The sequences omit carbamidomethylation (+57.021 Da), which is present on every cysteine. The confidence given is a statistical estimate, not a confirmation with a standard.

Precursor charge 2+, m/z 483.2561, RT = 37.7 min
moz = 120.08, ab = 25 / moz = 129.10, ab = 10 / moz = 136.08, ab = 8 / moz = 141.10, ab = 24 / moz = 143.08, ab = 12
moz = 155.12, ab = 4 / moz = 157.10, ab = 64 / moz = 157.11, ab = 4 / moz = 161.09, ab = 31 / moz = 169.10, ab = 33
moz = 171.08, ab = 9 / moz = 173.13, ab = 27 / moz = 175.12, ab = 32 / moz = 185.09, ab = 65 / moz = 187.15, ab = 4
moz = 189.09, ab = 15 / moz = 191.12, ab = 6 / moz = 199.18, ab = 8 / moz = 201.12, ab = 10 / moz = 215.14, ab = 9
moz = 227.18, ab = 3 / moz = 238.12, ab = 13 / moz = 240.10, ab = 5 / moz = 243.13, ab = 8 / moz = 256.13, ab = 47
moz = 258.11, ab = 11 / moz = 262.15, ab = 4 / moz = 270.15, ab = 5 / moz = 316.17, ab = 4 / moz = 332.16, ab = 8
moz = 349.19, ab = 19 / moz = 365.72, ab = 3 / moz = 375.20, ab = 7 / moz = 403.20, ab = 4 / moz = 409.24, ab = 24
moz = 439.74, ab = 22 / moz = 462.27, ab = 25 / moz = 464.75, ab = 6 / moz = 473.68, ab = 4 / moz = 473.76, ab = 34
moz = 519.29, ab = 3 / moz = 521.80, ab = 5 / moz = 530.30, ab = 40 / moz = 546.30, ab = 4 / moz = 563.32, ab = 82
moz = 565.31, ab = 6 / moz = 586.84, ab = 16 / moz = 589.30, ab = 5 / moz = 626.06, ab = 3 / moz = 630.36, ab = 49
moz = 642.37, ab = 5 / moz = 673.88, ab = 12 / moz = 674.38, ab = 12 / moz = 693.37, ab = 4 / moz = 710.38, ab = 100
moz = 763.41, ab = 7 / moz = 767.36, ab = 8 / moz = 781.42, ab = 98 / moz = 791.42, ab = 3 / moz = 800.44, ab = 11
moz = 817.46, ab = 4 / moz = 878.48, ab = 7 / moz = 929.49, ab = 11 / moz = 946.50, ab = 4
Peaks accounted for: 175.12 (y1 +R); 262.15 (y2 +S); 349.19 (y3 +S); 462.27 (y4 +L); 563.32 (y5 +T); 710.38 (y6 +F); 781.42 (y7 +A); 878.48 (y8 +P); 439.74 (y8 2+); 185.09 (b2 +SP); 256.13 (b3 +A); 403.20 (b4 +F); 332.16 (y3-NH3); 763.41 (y7-H2O); 238.12 (b3-H2O); 157.10 (a2); 375.20 (a4); 141.10 (internal-PA-CO); 169.10 (internal-PA); 173.13 (internal-LS-CO); 187.15 (internal-TL-CO); 201.12 (internal-LS); 215.14 (internal-TL); 316.17 (internal-PAF); 530.30 (internal-PAFTL); 120.08 (F immonium)
Match: SPAFTLSSR
Assignment confidence: 99%
Mods: none
Formula: C42H68N12O14
Precursor error: -0.2 ppm
Explained intensity: 68%
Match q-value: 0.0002
Stretches of unproven order: none

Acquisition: Digestion: trypsin. The instrument was Q Exactive HF.